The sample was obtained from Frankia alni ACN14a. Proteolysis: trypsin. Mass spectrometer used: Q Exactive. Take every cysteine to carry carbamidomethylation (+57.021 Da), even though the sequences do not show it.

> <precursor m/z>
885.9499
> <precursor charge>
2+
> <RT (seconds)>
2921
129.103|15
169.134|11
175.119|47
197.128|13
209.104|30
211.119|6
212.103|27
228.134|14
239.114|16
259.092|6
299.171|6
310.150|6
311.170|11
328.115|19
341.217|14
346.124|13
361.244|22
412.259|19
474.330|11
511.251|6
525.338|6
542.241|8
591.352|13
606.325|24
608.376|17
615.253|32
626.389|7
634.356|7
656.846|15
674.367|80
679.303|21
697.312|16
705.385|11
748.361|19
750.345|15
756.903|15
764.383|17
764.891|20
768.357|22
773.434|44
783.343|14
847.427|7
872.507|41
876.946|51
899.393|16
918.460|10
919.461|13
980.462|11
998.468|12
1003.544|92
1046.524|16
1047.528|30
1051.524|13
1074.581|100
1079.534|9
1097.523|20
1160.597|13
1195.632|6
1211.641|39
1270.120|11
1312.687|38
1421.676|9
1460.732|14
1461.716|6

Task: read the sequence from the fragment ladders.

Neutral mass 1769.885 Da (precursor m/z 885.9499, 2+).

With water plus a proton (19.018) as the starting point, the y ladder from the C-terminus reads:
y1 175.119: +156.101 = R
y 674.367: +499.248 = a stretch of undetermined residues
y 773.434: +99.067 = V
y 872.507: +99.073 = V
y 1003.544: +131.037 = M
y 1074.581: +71.037 = A
y 1211.641: +137.060 = H
y 1312.687: +101.046 = T
Beyond the last y ion, up to the whole peptide (MH+): 458.21 = a stretch of undetermined residues

b ions: N-terminus first, starting mass one proton (1.007):
b2 259.092: +258.085 = maybe E + E
b3 346.124: +87.032 = S
b 697.312: +351.188 = a stretch of undetermined residues
b 768.357: +71.045 = A
b 899.393: +131.036 = M
b 998.468: +99.075 = V
b 1097.523: +99.055 = V

From b 346.124, y 1312.687 and the neutral mass: 113.09 = L/I

Reading, N- to C-terminus: <258.085>SLTHAMVV<499.248>R (unresolved stretches are given as masses). L is written for L/I.

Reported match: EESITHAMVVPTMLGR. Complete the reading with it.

258.085 = EE (calculated 258.085)
499.248 = PTMLG (calculated 499.246)
Total: 1769.880 Da calculated, 1769.885 Da from the precursor.

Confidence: secure, 99%
Interpreted peaks:
- int(VP-CO), 169.134
- y_1, 175.119
- int(VP), 197.128
- int(HA), 209.104
- int(TH-CO), 211.119
- int(TH), 239.114
- b_2, 259.092
- int(THA), 310.150
- b_3-H2O, 328.115
- b_3, 346.124
- b_5-H2O, 542.241
- y_11++, 606.325
- y_12++, 656.846
- y_6, 674.367
- b_6-H2O, 679.303
- b_6, 697.312
- b_7-H2O, 750.345
- y_14++, 756.903
- b_7, 768.357
- y_7, 773.434
- y_8, 872.507
- prec-H2O++, 876.946
- b_8, 899.393
- b_9-H2O, 980.462
- b_9, 998.468
- y_9, 1003.544
- y_10, 1074.581
- b_10-H2O, 1079.534
- b_10, 1097.523
- y_11, 1211.641
- y_12, 1312.687